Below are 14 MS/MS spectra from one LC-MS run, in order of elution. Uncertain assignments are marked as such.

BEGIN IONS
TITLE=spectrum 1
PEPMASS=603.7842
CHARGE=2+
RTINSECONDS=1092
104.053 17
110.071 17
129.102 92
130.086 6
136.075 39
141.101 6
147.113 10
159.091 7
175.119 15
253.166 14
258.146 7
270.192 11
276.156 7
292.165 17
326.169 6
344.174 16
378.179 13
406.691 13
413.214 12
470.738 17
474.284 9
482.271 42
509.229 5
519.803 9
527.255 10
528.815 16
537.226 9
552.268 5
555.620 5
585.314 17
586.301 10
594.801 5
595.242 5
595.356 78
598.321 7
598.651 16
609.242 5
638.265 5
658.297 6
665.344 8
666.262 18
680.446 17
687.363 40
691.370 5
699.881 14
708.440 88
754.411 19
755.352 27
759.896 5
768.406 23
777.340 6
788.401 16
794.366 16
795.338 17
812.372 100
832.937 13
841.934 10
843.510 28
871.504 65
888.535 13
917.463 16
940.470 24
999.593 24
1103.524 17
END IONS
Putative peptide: TGMETPAC(+71.04)GLR
ID confidence: 35%
Fragment annotation: 104.05 -> immonium M, 175.12 -> y1, 270.19 -> y2-H2O, 687.36 -> y6, 788.40 -> y7, 917.46 -> y8

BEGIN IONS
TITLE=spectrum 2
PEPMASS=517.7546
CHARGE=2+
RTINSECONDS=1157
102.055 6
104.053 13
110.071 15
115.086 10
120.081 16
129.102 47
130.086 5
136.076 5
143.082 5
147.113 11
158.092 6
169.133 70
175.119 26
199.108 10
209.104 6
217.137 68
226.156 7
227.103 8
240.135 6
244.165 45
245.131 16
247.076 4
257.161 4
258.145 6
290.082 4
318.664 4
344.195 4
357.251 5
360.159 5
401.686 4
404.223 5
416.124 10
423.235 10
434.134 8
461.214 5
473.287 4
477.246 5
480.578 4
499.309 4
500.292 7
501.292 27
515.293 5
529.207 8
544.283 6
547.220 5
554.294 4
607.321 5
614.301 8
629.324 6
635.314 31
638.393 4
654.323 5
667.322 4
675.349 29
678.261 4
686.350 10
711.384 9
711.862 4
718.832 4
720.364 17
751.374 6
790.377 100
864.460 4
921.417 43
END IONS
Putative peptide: LMDC(+71.04)GSLPK
ID confidence: 70%
Fragment annotation: 104.05 -> immonium M, 129.10 -> y1-H2O, 130.09 -> y1-NH3, 147.11 -> y1, 217.14 -> a2, 226.16 -> y2-H2O, 240.14 -> int. GSL-H2O, 244.17 -> y2, 245.13 -> b2, 247.08 -> int. MD, 258.15 -> int. GSL, 290.08 -> int. DC(+71.04), 357.25 -> y3, 360.16 -> b3, 434.13 -> int. DC(+71.04)GS, 461.21 -> y8 2+, 675.35 -> y6, 678.26 -> b6, 790.38 -> y7, 921.42 -> y8

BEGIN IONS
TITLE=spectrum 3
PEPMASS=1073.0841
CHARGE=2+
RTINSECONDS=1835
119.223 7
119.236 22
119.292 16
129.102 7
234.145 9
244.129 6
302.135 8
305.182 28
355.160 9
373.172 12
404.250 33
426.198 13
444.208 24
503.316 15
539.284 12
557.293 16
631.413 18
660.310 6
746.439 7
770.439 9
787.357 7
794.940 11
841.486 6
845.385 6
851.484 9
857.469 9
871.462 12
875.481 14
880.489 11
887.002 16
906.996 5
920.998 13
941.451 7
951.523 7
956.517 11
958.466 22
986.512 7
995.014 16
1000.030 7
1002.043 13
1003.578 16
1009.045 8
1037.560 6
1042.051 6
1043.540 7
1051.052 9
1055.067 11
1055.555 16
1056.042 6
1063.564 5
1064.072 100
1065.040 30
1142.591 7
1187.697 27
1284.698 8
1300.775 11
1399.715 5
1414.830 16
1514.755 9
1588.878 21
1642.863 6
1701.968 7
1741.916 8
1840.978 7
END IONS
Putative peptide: AATEALC(+71.04)NLLAKEDKVVASK
ID confidence: 75%
Fragment annotation: 129.10 -> y1-H2O, 234.15 -> y2, 244.13 -> b3, 302.14 -> int. ATE, 305.18 -> y3, 355.16 -> b4-H2O, 373.17 -> b4, 404.25 -> y4, 426.20 -> b5-H2O, 444.21 -> b5, 503.32 -> y5, 539.28 -> b6-H2O, 557.29 -> b6, 631.41 -> y6, 746.44 -> y7, 794.94 -> y14 2+, 845.39 -> b8, 851.48 -> y15 2+, 857.47 -> y8-H2O, 871.46 -> b16 2+, 875.48 -> y8, 887.00 -> y16 2+, 921.00 -> b17 2+, 941.45 -> b9-NH3, 951.52 -> y17 2+, 956.52 -> b18 2+, 958.47 -> b9, 1000.03 -> b19 2+, 1002.04 -> y18 2+, 1003.58 -> y9, 1037.56 -> y19 2+, 1064.07 -> p-H2O 2+, 1142.59 -> b11, 1187.70 -> y11, 1300.78 -> y12, 1399.72 -> b13, 1414.83 -> y13, 1514.76 -> b14, 1588.88 -> y14, 1642.86 -> b15, 1701.97 -> y15, 1741.92 -> b16, 1840.98 -> b17

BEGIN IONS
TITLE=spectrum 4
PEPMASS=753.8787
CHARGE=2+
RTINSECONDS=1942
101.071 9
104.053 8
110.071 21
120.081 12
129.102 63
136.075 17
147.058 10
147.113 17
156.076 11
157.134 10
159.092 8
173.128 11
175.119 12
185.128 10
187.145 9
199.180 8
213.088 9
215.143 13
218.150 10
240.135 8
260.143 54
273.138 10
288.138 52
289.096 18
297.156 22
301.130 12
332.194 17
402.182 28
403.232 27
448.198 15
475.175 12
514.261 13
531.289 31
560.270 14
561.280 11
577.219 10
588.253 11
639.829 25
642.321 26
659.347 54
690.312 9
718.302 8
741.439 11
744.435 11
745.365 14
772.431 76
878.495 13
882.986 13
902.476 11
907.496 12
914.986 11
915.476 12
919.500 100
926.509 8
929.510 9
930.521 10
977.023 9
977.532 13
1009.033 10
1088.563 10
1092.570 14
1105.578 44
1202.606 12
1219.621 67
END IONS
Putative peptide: LC(+71.04)NWFIQQANAK
ID confidence: 70%
Fragment annotation: 101.07 -> immonium Q, 120.08 -> immonium F, 129.10 -> y1-H2O, 147.11 -> y1, 159.09 -> immonium W, 218.15 -> y2, 260.14 -> a2, 288.14 -> b2, 289.10 -> int. C(+71.04)N, 301.13 -> int. NW, 332.19 -> y3, 402.18 -> b3, 403.23 -> y4, 448.20 -> int. NWF, 475.18 -> int. C(+71.04)NW, 514.26 -> y5-NH3, 531.29 -> y5, 561.28 -> int. NWFI, 642.32 -> y6-NH3, 659.35 -> y6, 718.30 -> b5-NH3, 745.37 -> p-NH3 2+, 772.43 -> y7, 902.48 -> y8-NH3, 919.50 -> y8, 1105.58 -> y9, 1202.61 -> y10-NH3, 1219.62 -> y10

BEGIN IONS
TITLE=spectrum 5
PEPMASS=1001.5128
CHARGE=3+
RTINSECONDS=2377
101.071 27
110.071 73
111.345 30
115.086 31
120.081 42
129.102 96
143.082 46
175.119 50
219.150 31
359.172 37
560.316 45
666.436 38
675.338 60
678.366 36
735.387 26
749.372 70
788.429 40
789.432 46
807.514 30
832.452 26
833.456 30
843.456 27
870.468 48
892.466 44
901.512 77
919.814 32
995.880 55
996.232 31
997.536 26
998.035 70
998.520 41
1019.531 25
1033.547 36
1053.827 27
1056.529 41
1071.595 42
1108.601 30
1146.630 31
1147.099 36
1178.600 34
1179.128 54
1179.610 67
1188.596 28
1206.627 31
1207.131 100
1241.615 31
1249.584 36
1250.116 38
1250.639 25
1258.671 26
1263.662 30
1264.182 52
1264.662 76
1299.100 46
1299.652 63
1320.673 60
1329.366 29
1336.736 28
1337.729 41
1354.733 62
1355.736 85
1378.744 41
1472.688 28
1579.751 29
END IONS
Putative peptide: SPNGASYIHFISTGSQPDAGILLDTVNAR picked at isotope +1
ID confidence: 80%
Next best: SPN(+0.98)GASYIHFISTGSQPDAGILLDTVNAR - 10%
Fragment annotation (top candidate): 101.07 -> immonium Q, 110.07 -> immonium H, 120.08 -> immonium F, 175.12 -> y1, 560.32 -> y5, 675.34 -> y6, 788.43 -> y7, 789.43 -> y7 M+1, 901.51 -> y8, 1354.73 -> y13, 1355.74 -> y13 M+1

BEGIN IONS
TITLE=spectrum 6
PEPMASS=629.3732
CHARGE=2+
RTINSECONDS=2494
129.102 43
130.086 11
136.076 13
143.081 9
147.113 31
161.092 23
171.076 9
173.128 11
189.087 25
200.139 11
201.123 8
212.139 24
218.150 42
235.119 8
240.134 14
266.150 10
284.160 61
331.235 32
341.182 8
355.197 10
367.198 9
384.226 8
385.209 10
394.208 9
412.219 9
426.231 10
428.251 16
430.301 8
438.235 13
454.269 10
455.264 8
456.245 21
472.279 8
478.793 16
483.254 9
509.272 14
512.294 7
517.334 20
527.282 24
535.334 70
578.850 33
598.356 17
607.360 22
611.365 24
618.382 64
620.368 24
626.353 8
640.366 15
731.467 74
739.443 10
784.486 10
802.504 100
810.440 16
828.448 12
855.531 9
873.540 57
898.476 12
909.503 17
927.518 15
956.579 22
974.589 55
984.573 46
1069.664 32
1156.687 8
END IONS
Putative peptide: TSLT(-18.01)AAITSVLAK
ID confidence: 45%
Fragment annotation: 129.10 -> y1-H2O, 130.09 -> y1-NH3, 143.08 -> int. AA, 147.11 -> y1, 161.09 -> a2, 171.08 -> b2-H2O, 189.09 -> b2, 200.14 -> y2-H2O, 201.12 -> y2-NH3, 218.15 -> y2, 284.16 -> b3-H2O, 331.24 -> y3, 355.20 -> int. SLT(-18.01)A, 367.20 -> b4-H2O, 385.21 -> b4, 428.25 -> a5, 430.30 -> y4, 438.24 -> b5-H2O, 456.25 -> b5, 478.79 -> y10 2+, 509.27 -> b6-H2O, 517.33 -> y5, 527.28 -> b6, 535.33 -> y11 2+, 578.85 -> y12 2+, 618.38 -> y6, 620.37 -> p-H2O 2+, 640.37 -> b7, 731.47 -> y7, 784.49 -> y8-H2O, 802.50 -> y8, 810.44 -> b9-H2O, 828.45 -> b9, 855.53 -> y9-H2O, 873.54 -> y9, 909.50 -> b10-H2O, 927.52 -> b10, 956.58 -> y10, 1069.66 -> y11, 1156.69 -> y12

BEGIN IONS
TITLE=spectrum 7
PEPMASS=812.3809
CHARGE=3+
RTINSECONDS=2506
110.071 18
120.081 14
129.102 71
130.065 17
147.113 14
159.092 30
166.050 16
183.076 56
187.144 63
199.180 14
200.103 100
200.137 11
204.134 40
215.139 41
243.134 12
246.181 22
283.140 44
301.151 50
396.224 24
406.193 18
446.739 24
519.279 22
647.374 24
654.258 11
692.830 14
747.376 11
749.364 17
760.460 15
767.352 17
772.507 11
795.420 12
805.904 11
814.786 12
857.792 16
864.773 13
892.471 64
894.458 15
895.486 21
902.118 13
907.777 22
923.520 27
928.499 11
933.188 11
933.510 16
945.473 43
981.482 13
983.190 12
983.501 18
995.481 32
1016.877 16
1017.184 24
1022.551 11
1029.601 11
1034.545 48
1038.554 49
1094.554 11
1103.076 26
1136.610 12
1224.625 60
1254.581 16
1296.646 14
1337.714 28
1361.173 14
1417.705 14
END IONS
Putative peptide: GGHPVLADFTGSDWCPGC(+71.04)IYLR
ID confidence: 35%
Fragment annotation: 110.07 -> immonium H, 120.08 -> immonium F, 159.09 -> immonium W, 446.74 -> y7 2+, 747.38 -> b8, 795.42 -> y6, 892.47 -> y7, 894.46 -> b9, 995.48 -> b10, 1254.58 -> b13

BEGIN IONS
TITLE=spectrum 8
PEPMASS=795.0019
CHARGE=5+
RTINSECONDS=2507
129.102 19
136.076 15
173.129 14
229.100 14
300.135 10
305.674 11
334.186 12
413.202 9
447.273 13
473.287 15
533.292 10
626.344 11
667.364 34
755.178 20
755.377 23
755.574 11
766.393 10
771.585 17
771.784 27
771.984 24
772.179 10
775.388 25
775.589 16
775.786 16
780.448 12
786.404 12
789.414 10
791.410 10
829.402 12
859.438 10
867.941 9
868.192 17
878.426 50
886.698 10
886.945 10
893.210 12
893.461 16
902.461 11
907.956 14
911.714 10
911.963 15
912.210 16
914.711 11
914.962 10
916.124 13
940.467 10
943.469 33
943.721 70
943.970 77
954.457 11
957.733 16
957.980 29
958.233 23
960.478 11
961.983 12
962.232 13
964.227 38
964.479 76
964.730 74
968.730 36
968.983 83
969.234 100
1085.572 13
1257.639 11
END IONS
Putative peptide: not identified

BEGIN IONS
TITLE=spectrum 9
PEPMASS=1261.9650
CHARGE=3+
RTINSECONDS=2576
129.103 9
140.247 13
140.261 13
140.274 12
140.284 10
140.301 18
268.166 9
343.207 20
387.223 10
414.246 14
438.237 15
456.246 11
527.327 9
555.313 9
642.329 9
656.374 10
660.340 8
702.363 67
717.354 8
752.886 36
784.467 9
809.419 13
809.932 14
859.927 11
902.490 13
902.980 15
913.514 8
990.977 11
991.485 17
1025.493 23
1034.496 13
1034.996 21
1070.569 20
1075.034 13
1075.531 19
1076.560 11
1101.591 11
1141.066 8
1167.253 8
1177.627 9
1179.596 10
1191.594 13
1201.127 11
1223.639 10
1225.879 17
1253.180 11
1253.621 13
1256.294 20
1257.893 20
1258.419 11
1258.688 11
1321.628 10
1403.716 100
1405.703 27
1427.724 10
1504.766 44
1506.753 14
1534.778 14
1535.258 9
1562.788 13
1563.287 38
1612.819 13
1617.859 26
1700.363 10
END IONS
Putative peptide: VSVTC(+71.04)VGPENRITQYFDSVITPETYEKELAPAR
ID confidence: 75%
Fragment annotation: 268.17 -> b3-H2O, 343.21 -> y3, 387.22 -> b4, 414.25 -> y4, 527.33 -> y5, 642.33 -> b6-H2O, 656.37 -> y6, 660.34 -> b6, 702.36 -> y12 2+, 717.35 -> b7, 752.89 -> y13 2+, 784.47 -> y7, 809.42 -> y14 2+, 859.93 -> b15 2+, 902.49 -> y16 2+, 913.51 -> y8, 990.98 -> b17 2+, 991.49 -> b17 2+ M+1, 1025.49 -> b18-H2O 2+, 1034.50 -> b18 2+, 1035.00 -> b18 2+ M+1, 1075.03 -> b19-H2O 2+, 1075.53 -> b19-NH3 2+, 1076.56 -> y9, 1177.63 -> y10, 1256.29 -> p-NH3 3+, 1403.72 -> y12, 1427.72 -> b13, 1504.77 -> y13, 1562.79 -> y27 2+, 1563.29 -> y27 2+ M+1, 1617.86 -> y14

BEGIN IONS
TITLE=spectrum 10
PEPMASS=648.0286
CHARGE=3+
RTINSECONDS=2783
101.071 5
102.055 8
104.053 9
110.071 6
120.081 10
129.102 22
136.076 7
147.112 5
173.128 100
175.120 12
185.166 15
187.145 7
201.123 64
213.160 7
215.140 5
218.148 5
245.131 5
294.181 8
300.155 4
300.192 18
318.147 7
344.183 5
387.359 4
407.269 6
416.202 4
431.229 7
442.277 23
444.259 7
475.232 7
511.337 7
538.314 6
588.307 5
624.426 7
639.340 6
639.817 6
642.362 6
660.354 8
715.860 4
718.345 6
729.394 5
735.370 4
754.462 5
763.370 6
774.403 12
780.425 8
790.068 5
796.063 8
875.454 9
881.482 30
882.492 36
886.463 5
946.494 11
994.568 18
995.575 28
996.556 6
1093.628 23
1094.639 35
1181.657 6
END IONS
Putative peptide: RLAAVLEEIADLEAQTAK picked at isotope +1
ID confidence: 90%
Fragment annotation: 101.07 -> immonium Q, 102.06 -> immonium E, 129.10 -> y1-H2O, 147.11 -> y1, 201.12 -> y2-NH3, 218.15 -> y2, 300.16 -> int. IAD, 511.34 -> b5, 624.43 -> b6, 715.86 -> y13 2+, 875.45 -> y8, 882.49 -> b8, 946.49 -> y9, 995.58 -> b9, 1181.66 -> b11

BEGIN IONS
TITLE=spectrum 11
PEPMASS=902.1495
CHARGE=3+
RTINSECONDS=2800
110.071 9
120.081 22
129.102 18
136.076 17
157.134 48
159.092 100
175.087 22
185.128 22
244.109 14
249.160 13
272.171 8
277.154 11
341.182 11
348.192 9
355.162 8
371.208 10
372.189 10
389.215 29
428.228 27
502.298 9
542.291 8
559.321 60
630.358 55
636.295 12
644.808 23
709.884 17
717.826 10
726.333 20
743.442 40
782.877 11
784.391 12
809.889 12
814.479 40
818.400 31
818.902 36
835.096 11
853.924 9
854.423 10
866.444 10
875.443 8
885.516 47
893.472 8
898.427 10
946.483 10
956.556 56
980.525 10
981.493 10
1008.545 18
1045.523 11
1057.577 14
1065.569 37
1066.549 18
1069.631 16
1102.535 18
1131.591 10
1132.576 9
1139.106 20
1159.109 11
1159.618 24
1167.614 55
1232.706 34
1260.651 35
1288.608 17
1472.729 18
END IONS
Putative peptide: AIWGFNGTERP(+15.99)GAVYLAAALAGLNQK
ID confidence: 65%
Fragment annotation: 120.08 -> immonium F, 129.10 -> y1-H2O, 136.08 -> immonium Y, 157.13 -> a2, 159.09 -> immonium W, 185.13 -> b2, 244.11 -> int. WG, 249.16 -> int. YL-CO, 277.15 -> int. YL, 341.18 -> int. P(+15.99)GAV, 348.19 -> int. YLA, 371.21 -> b3, 372.19 -> y3-NH3, 389.22 -> y3, 428.23 -> b4, 502.30 -> y4, 542.29 -> y5-NH3, 559.32 -> y5, 630.36 -> y6, 743.44 -> y7, 809.89 -> b15-NH3 2+, 814.48 -> y8, 818.40 -> b15 2+, 818.90 -> b15 2+ M+1, 885.52 -> y9, 956.56 -> y10, 981.49 -> b19 2+, 1008.55 -> y20 2+, 1065.57 -> y21 2+, 1069.63 -> y11, 1139.11 -> y22 2+, 1159.11 -> y23-NH3 2+, 1159.62 -> y23-NH3 2+ M+1, 1167.61 -> y23 2+, 1232.71 -> y12, 1260.65 -> y24 2+, 1472.73 -> b14

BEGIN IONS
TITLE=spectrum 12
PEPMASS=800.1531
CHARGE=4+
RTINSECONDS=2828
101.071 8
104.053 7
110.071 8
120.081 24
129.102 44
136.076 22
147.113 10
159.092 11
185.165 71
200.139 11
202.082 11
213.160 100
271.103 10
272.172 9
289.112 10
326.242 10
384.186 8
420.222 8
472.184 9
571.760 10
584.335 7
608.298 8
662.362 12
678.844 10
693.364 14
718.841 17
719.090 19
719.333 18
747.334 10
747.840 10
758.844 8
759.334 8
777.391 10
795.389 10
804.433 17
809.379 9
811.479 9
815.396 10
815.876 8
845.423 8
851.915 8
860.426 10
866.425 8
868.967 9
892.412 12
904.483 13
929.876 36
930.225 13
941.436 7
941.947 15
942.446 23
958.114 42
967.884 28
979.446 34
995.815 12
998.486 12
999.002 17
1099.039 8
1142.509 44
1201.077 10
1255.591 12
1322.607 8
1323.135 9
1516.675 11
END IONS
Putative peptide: LVIPMNEGPFGKWVISC(+71.04)IYSDDGGKSWK
ID confidence: 75%
Fragment annotation: 104.05 -> immonium M, 120.08 -> immonium F, 129.10 -> y1-H2O, 136.08 -> immonium Y, 147.11 -> y1, 159.09 -> immonium W, 185.17 -> a2, 213.16 -> b2, 326.24 -> b3, 420.22 -> y3, 472.18 -> int. PMNE, 571.76 -> y10 2+, 662.36 -> y6, 718.84 -> y25 4+, 719.09 -> y25 4+ M+1, 758.84 -> y13 2+, 777.39 -> y7, 815.40 -> y14 2+, 892.41 -> y8, 958.11 -> y25 3+, 979.45 -> y9, 995.82 -> y26 3+, 1142.51 -> y10, 1201.08 -> y21 2+, 1255.59 -> y11, 1322.61 -> y23 2+, 1516.68 -> y13

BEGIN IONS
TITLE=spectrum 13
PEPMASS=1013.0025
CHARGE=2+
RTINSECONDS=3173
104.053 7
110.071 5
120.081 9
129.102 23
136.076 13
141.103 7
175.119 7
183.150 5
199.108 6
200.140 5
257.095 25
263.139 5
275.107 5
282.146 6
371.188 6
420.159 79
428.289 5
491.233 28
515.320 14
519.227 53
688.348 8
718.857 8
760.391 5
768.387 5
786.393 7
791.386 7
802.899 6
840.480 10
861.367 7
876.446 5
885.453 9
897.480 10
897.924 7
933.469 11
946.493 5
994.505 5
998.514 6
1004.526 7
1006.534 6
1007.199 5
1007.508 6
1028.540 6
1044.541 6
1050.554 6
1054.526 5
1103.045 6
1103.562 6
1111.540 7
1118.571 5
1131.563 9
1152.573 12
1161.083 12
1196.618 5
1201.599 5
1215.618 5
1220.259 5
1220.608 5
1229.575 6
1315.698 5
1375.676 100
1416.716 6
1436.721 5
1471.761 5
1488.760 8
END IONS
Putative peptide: (+26.02)-TM(+15.99)YVIPFCMGPLDSPLAK
ID confidence: 30%
Fragment annotation: 104.05 -> immonium M, 120.08 -> immonium F, 129.10 -> y1-H2O, 136.08 -> immonium Y, 200.14 -> y2-H2O, 257.10 -> b2-H2O, 263.14 -> int. YV, 275.11 -> b2, 420.16 -> b3-H2O, 428.29 -> y4, 515.32 -> y5, 519.23 -> b4-H2O, 688.35 -> y13 2+, 840.48 -> y8, 876.45 -> b7-H2O, 1028.54 -> y10, 1131.56 -> y11, 1375.68 -> y13, 1471.76 -> y14-NH3, 1488.76 -> y14

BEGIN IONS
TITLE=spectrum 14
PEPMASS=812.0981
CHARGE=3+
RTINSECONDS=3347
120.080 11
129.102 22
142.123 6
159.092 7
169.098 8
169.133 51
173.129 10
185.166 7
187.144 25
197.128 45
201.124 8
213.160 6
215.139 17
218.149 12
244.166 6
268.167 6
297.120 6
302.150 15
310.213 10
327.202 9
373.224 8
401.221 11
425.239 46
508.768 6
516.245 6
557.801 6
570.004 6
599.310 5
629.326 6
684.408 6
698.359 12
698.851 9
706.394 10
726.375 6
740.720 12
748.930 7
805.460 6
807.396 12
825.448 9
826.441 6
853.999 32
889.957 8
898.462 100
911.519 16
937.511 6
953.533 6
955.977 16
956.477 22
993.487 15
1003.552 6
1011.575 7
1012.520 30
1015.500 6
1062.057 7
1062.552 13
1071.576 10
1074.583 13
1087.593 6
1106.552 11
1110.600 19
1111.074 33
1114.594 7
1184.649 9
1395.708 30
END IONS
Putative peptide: none found

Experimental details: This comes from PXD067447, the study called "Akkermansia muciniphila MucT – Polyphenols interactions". Material from Akkermansia muciniphila ATCC BAA-835 was analysed. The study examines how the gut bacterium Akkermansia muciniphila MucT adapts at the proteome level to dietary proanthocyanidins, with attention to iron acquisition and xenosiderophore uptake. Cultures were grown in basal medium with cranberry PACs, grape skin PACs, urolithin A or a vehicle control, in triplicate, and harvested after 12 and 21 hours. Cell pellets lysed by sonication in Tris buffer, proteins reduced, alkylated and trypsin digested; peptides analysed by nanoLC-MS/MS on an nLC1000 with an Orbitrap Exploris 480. Sample conditions: strain: MucT (ATCC BAA-835); material: cells; medium: basal medium; treatment: vehicle control; time: 12 h. The proteins underwent trypsin digestion. Data were collected with HCD fragmentation on Orbitrap Exploris 480.